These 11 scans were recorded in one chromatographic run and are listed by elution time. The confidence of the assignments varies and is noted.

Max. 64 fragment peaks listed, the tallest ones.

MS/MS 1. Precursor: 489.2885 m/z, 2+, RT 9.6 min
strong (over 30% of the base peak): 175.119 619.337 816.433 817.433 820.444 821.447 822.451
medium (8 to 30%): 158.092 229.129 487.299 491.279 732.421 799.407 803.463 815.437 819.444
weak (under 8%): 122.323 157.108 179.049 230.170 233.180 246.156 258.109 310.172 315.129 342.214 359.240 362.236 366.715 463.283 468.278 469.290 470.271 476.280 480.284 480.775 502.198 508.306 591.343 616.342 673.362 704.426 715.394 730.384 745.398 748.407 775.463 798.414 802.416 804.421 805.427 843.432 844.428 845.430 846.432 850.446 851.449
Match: unassigned

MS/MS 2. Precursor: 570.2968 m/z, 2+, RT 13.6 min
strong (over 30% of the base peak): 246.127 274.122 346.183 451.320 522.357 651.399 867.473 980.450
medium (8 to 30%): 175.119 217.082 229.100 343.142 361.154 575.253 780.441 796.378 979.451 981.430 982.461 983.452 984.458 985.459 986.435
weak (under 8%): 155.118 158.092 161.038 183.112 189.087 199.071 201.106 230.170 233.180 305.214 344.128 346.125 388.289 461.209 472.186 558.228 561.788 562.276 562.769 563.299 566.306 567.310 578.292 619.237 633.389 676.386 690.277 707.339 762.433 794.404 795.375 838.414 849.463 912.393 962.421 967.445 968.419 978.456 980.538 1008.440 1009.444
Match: no reliable match

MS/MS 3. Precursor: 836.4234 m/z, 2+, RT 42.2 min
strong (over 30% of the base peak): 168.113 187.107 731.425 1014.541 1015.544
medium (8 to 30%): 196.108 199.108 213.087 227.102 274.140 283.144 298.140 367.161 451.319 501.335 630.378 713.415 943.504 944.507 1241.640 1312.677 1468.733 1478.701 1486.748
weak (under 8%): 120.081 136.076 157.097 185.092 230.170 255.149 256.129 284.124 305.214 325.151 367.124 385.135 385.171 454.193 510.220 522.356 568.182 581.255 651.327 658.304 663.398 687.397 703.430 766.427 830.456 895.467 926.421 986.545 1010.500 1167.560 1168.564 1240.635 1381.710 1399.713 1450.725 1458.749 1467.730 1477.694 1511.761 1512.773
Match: unknown

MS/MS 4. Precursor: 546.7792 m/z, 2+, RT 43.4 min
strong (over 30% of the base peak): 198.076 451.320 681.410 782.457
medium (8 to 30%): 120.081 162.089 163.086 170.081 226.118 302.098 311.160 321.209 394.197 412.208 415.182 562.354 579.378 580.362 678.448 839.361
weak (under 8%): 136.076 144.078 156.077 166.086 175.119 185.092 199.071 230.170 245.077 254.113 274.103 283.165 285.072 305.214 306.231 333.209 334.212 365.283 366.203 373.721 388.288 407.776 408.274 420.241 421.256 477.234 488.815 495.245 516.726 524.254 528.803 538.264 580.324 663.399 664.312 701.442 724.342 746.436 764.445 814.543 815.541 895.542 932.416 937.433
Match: unidentified

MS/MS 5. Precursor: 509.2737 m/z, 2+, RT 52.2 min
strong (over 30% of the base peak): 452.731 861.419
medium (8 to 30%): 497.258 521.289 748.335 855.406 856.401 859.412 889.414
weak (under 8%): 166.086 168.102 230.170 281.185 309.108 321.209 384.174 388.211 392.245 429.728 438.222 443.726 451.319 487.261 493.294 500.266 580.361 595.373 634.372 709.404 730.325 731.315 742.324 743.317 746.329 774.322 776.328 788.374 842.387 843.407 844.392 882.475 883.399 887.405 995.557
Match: no confident match

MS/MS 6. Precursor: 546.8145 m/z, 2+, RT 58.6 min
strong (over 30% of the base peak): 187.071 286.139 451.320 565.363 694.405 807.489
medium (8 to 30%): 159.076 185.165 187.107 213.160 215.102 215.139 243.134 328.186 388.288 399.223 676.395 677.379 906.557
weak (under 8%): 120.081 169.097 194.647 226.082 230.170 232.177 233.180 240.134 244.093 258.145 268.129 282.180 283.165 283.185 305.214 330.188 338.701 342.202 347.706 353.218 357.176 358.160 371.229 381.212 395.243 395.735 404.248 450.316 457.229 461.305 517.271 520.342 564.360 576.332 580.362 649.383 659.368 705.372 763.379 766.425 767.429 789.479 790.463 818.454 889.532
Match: no reliable match

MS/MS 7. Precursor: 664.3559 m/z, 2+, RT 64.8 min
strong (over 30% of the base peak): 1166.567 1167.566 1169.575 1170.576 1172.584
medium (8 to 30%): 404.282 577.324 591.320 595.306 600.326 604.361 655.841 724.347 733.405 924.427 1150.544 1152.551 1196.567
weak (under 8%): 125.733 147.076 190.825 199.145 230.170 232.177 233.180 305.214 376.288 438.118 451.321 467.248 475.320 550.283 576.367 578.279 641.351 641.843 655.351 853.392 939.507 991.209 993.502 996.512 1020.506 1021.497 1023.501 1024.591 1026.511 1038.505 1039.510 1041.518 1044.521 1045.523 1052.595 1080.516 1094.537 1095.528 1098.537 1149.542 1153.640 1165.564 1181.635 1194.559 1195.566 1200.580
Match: unidentified

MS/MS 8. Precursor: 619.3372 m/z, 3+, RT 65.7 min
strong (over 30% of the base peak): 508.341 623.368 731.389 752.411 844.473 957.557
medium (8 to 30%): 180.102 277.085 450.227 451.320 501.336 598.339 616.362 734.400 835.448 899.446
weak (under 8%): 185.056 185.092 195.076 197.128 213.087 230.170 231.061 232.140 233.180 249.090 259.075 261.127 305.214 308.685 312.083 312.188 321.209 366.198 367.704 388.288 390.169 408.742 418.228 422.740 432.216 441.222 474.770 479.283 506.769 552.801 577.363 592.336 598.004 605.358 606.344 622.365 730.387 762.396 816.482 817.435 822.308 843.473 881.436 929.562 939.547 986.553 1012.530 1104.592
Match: no confident match

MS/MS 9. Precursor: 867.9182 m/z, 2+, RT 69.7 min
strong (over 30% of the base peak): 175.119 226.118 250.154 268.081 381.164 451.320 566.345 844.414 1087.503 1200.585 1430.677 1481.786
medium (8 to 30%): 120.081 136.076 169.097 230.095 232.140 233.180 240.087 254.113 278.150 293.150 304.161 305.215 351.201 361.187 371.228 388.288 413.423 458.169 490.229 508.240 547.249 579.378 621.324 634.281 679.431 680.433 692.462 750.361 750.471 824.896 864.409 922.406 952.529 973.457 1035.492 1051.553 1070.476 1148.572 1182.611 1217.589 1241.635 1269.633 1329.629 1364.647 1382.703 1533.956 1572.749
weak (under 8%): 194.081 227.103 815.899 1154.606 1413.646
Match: not identified

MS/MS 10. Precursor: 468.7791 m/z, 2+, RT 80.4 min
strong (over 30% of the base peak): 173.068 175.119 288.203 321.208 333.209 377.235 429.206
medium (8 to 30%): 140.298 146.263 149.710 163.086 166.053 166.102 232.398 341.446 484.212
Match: not identified

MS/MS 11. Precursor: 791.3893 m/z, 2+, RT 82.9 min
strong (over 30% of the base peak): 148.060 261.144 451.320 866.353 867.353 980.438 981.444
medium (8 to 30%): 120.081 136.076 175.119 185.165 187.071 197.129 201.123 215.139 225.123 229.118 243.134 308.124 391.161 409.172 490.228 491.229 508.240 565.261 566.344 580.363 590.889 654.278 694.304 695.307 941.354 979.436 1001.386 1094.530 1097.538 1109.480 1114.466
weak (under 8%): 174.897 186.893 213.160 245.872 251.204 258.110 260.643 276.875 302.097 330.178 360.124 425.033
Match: not identified

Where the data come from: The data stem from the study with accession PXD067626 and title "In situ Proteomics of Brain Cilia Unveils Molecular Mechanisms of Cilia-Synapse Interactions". Sample: Mus musculus. Sample details: extract: streptavidin-enriched biotinylated proteins; fraction: fraction 1. Proteins were proteolysed with trypsin. The method of fragmentation was HCD.